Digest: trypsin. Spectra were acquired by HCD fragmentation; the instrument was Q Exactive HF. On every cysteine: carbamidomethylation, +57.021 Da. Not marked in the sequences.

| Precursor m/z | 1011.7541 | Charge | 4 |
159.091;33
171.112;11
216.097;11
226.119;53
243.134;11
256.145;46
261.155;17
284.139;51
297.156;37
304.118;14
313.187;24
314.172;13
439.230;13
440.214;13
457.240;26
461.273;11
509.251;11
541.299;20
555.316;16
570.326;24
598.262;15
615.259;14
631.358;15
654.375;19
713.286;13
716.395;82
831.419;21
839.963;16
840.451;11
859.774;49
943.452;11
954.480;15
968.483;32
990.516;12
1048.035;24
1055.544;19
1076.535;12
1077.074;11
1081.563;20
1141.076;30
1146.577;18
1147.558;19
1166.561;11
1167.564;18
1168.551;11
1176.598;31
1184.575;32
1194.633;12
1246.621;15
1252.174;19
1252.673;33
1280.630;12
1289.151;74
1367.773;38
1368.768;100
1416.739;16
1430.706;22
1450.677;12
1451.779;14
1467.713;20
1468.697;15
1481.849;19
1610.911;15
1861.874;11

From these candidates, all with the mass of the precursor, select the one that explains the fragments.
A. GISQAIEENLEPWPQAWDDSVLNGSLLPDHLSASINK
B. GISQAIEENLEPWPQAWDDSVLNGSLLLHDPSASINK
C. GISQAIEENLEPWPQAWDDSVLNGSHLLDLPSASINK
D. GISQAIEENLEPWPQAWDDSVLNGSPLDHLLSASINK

Answer: B
Totals of matched b and y ions: 20 for A, 23 for B, 19 for C and 18 for D.

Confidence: confident
Fragment annotation: {"159.09": "immonium W", "171.11": "b2", "216.10": "internal-SQ", "226.12": "internal-PQ", "243.13": "internal-IE", "256.15": "internal-PW-CO", "261.16": "y2", "284.14": "internal-PW", "297.16": "internal-PQA", "314.17": "internal-AIE", "439.23": "b5-H2O", "440.21": "b5-NH3", "457.24": "b5", "461.27": "y4", "509.25": "internal-PWPQ", "570.33": "b6", "598.26": "internal-PQAWD", "654.38": "y12(2+)", "713.29": "internal-PQAWDD", "716.40": "y7", "831.42": "y8", "839.96": "y16(2+)", "859.77": "y24(3+)", "968.48": "y9", "990.52": "y19(2+)", "1048.04": "y20(2+)", "1055.54": "b10", "1081.56": "y10", "1141.08": "y21(2+)", "1166.56": "b11-H2O", "1167.56": "b11-NH3", "1176.60": "y22(2+)", "1184.58": "b11", "1194.63": "y11", "1280.63": "y24-NH3(2+)", "1289.15": "y24(2+)", "1430.71": "y26(2+)", "1450.68": "b13-NH3", "1451.78": "y14", "1467.71": "b13"}
Another precursor seems to contribute: VVNVELPIEANLVWQLGK [z=2] - b3 313.19, b5 541.30, y5 631.36, y12 1367.77